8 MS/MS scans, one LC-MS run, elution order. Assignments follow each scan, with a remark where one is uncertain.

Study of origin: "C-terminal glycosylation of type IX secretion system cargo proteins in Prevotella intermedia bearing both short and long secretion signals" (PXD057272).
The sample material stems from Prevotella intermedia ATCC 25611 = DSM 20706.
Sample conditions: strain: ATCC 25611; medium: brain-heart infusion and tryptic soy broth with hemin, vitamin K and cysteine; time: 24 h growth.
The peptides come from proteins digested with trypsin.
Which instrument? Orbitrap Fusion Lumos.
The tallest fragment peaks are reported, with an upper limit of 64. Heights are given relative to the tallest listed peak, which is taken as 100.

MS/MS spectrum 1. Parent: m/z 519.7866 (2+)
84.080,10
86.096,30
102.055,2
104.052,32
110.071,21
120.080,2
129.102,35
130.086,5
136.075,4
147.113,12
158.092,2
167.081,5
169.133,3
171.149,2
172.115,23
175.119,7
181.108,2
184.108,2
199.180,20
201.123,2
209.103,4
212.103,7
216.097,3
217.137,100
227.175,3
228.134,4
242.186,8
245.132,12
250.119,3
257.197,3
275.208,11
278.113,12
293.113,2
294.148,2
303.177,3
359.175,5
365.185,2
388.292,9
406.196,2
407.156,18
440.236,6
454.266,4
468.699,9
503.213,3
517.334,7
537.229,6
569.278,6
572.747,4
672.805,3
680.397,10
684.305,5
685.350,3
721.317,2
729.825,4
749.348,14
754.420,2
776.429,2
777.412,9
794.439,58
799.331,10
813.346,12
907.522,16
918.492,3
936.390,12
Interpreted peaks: 147.11 (y1), 275.21 (y2), 388.29 (y3), 517.33 (y4), 680.40 (y5), 794.44 (y6), 907.52 (y7), 454.27 (y7^2+), 245.13 (b2), 359.18 (b3), 129.10 (y1-H2O), 130.09 (y1-NH3), 257.20 (y2-H2O), 776.43 (y6-H2O), 777.41 (y6-NH3), 217.14 (a2), 228.13 (internal-IN), 242.19 (internal-LK), 250.12 (internal-NY-CO), 278.11 (internal-NY), 293.11 (internal-YE), 406.20 (internal-YEL), 407.16 (internal-NYE), 84.08 (imm K-NH3), 86.10 (imm L/I), 102.06 (imm E), 104.05 (imm M), 136.08 (imm Y)
Possible peptides:
- MINYELKK (confident)

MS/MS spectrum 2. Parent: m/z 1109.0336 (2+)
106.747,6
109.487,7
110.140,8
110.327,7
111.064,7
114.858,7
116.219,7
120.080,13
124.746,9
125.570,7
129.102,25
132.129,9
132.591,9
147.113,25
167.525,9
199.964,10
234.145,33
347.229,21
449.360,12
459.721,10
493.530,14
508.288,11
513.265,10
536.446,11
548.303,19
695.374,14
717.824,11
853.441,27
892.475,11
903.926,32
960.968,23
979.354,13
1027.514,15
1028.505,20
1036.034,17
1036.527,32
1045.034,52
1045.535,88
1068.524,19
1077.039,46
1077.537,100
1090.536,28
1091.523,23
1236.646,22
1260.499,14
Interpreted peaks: 147.11 (y1), 234.15 (y2), 347.23 (y3), 548.30 (y5), 695.37 (y6), 853.44 (y8), 129.10 (y1-H2O), 1077.04 (precursor-CH4SO^2+), 120.08 (imm F), 1077.54 (precursor-CH4SO^2+ isotope)
Possible peptides:
- KM(ox)TNIDRLM(ox)NDGTFSNLSK (probable)

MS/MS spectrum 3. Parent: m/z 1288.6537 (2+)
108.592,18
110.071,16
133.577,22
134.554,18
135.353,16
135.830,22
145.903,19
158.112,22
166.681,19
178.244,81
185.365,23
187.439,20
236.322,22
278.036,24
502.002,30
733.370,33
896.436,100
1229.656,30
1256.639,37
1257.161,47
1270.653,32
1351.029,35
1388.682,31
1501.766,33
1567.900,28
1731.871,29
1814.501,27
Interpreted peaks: 733.37 (y7), 896.44 (y8), 1388.68 (y13), 1501.77 (y14), 1731.87 (y16), 110.07 (imm H)
Possible peptides:
- KLTM(ox)QQVETIAQGHVYTGEDALK (possible)

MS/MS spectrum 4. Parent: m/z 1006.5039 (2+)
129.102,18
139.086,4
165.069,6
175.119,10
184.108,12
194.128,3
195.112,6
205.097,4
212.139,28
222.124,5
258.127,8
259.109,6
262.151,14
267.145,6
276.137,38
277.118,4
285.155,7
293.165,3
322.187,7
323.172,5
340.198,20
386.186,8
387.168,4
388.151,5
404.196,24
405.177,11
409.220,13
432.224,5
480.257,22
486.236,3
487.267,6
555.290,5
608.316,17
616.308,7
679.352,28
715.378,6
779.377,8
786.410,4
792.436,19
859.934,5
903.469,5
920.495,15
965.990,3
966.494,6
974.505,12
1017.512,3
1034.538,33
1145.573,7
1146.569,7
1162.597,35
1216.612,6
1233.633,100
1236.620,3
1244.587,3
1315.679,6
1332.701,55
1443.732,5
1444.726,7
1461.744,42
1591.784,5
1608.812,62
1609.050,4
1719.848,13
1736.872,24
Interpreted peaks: 175.12 (y1), 262.15 (y2), 409.22 (y3), 480.26 (y4), 608.32 (y5), 679.35 (y6), 792.44 (y7), 920.50 (y8), 1034.54 (y9), 1162.60 (y10), 1233.63 (y11), 1332.70 (y12), 1461.74 (y13), 1608.81 (y14), 1736.87 (y15), 276.14 (b2), 404.20 (b3), 779.38 (b6), 903.47 (y8-NH3), 1017.51 (y9-NH3), 1145.57 (y10-NH3), 1216.61 (y11-NH3), 1315.68 (y12-NH3), 1443.73 (y13-H2O), 1444.73 (y13-NH3), 1591.78 (y14-NH3), 1719.85 (y15-NH3), 859.93 (y15-H2O^2+), 212.14 (b2-CH4SO), 258.13 (b2-H2O), 259.11 (b2-NH3), 340.20 (b3-CH4SO), 386.19 (b3-H2O), 387.17 (b3-NH3), 487.27 (b4-CH4SO), 616.31 (b5-CH4SO), 715.38 (b6-CH4SO), 786.41 (b7-CH4SO), 974.51 (precursor-CH4SO^2+), 277.12 (internal-FE), 405.18 (internal-QFE), 1146.57 (y10-NH3 isotope)
Possible peptides:
- M(ox)KQFEVAQNQLAQAFSR (confident)

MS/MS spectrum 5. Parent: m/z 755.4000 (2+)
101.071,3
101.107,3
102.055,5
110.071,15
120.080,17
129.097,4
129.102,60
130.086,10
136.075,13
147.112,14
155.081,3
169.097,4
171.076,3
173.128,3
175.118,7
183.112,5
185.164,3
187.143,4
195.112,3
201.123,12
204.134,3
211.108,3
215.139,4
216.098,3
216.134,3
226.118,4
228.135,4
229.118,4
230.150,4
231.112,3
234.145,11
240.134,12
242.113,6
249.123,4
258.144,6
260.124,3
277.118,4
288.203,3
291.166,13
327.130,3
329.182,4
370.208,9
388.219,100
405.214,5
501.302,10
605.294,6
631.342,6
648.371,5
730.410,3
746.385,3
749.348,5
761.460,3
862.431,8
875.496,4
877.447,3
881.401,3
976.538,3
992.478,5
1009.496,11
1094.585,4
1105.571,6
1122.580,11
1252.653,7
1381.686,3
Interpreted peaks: 147.11 (y1), 234.15 (y2), 291.17 (y3), 388.22 (y4), 501.30 (y5), 648.37 (y6), 761.46 (y7), 875.50 (y8), 976.54 (y9), 1252.65 (y11), 1381.69 (y12), 258.14 (b2), 405.21 (b3), 749.35 (b6), 862.43 (b7), 1009.50 (b8), 1122.58 (b9), 129.10 (y1-H2O), 130.09 (y1-NH3), 216.13 (y2-H2O), 370.21 (y4-H2O), 631.34 (y6-NH3), 240.13 (b2-H2O), 992.48 (b8-NH3), 101.11 (a1), 230.15 (a2), 1094.59 (a9), 155.08 (internal-PG), 216.10 (internal-TN), 228.14 (internal-NL), 242.11 (internal-PGS), 249.12 (internal-EF-CO), 277.12 (internal-EF), 329.18 (internal-TNL), 102.06 (imm E), 120.08 (imm F)
Possible peptides:
- KEFETNLFIPGSK (confident)

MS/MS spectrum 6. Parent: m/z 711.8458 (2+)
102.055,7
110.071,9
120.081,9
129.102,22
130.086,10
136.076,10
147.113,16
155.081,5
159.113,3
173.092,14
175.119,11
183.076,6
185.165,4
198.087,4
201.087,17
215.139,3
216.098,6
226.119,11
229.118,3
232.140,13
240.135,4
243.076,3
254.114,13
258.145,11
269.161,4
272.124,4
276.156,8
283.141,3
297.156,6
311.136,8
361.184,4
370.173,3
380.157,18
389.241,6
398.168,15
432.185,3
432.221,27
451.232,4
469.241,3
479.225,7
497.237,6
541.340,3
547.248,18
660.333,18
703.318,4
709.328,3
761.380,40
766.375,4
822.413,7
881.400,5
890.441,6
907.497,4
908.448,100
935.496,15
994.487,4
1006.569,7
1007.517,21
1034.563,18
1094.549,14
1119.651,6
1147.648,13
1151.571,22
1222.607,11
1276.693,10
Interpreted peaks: 175.12 (y1), 232.14 (y2), 361.18 (y3), 432.22 (y4), 547.25 (y5), 660.33 (y6), 761.38 (y7), 908.45 (y8), 1007.52 (y9), 1094.55 (y10), 1151.57 (y11), 1222.61 (y12), 201.09 (b2), 272.12 (b3), 890.44 (y8-H2O), 183.08 (b2-H2O), 254.11 (b3-H2O), 311.14 (b4-H2O), 398.17 (b5-H2O), 497.24 (b6-H2O), 102.06 (a1), 173.09 (a2), 198.09 (internal-AGS-H2O), 215.14 (internal-TL), 216.10 (internal-AGS), 229.12 (internal-LD), 120.08 (imm F)
Possible peptides:
- EAAGSVFTLDAEGR (confident)

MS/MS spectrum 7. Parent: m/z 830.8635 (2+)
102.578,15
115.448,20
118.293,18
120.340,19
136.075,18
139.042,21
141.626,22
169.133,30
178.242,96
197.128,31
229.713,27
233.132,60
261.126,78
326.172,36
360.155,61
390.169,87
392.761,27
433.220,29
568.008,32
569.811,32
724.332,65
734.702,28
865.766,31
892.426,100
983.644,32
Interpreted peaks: 724.33 (y6), 892.43 (y8), 261.13 (b2), 390.17 (b3), 197.13 (b2-CH4SO), 326.17 (b3-CH4SO), 233.13 (a2), 360.16 (internal-PFD), 136.08 (imm Y)
Possible peptides:
- M(ox)LEYSEPAPFDMSK (probable)

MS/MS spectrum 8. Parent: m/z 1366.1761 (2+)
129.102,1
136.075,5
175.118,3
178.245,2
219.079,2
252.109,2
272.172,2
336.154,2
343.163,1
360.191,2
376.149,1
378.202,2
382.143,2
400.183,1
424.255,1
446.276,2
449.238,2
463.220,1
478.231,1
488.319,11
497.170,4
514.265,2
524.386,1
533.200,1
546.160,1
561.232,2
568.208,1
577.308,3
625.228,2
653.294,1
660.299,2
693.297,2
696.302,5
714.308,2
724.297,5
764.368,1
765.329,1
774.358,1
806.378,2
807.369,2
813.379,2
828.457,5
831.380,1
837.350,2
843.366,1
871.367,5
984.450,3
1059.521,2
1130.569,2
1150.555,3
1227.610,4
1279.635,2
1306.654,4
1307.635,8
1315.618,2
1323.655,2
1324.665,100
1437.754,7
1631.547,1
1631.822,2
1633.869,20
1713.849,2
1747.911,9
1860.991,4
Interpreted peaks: 175.12 (y1), 488.32 (y4), 828.46 (y7), 1059.52 (y9), 1130.57 (y10), 1227.61 (y11), 1324.67 (y12), 1437.75 (y13), 1633.87 (y15), 1747.91 (y16), 1860.99 (y17), 219.08 (b2), 382.14 (b3), 497.17 (b4), 568.21 (b5), 625.23 (b6), 724.30 (b7), 871.37 (b8), 984.45 (b9), 1306.65 (y12-H2O), 1307.64 (y12-NH3), 561.23 (b6-CH4SO), 660.30 (b7-CH4SO), 807.37 (b8-CH4SO), 696.30 (a7), 843.37 (a8), 343.16 (internal-DAGV), 424.26 (internal-INPV), 136.08 (imm Y)
Possible peptides:
- M(ox)AYDAGVFINPVIPPAC(cam)APQDTLVR (confident)